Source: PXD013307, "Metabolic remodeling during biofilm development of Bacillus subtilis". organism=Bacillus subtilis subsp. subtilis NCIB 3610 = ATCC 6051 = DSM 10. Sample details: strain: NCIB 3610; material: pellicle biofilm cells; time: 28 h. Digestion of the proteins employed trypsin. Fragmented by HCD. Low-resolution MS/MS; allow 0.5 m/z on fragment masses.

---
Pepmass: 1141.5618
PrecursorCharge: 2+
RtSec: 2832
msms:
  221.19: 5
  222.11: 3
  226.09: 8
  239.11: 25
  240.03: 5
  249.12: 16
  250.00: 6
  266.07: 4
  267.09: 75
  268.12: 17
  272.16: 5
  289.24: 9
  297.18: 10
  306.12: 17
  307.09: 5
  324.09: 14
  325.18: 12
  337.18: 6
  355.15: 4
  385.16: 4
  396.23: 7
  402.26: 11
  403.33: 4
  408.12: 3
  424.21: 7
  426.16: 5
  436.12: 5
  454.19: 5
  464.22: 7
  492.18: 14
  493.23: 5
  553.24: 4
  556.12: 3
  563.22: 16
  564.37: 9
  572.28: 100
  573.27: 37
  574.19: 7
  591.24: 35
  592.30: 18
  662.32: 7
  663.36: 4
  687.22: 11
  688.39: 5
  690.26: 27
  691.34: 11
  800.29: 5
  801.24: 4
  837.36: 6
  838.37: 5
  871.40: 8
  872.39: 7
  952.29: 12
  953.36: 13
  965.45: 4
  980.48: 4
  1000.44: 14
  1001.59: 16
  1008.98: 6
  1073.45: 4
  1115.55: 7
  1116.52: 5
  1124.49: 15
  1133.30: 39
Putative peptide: HEGPAVVFDSQDEALDGIINR [high]
Mods: none; Calculated monoisotopic mass: 2281.0975 Da; Matched intensity: 72%; Backbone bonds with an ion: 15 of 20; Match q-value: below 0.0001; Protein match: Dihydroxy-acid dehydratase (ilvD, P51785); Stretches of unproven order: H1-E2, P4-A5, S10-Q11, G17-I18, N20-R21
Marked peaks: a2 at 239.11 | b2-H2O at 249.12 | b2 at 267.09 | y2-NH3 at 272.16 | y2 at 289.24 | b3-H2O at 306.12 | b3 at 324.09 | y3-NH3 at 385.16 | y3 at 402.26 | y3 iso1 at 403.33 | a5 at 464.22 | b5 at 492.18 | b5 iso1 at 493.23 | a6 at 563.22 | y5 at 572.28 | y5 iso1 at 573.27 | b6 at 591.24 | b6 iso1 at 592.30 | a7 at 662.32 | y6 at 687.22 | y6 iso1 at 688.39 | b7 at 690.26 | b7 iso1 at 691.34 | y7 at 800.29 | b8 at 837.36 | y8 at 871.40 | b9 at 952.29 | y9 at 1000.44 | y10 at 1115.55 | y10 iso1 at 1116.52 | precursor-NH3^2+ at 1133.30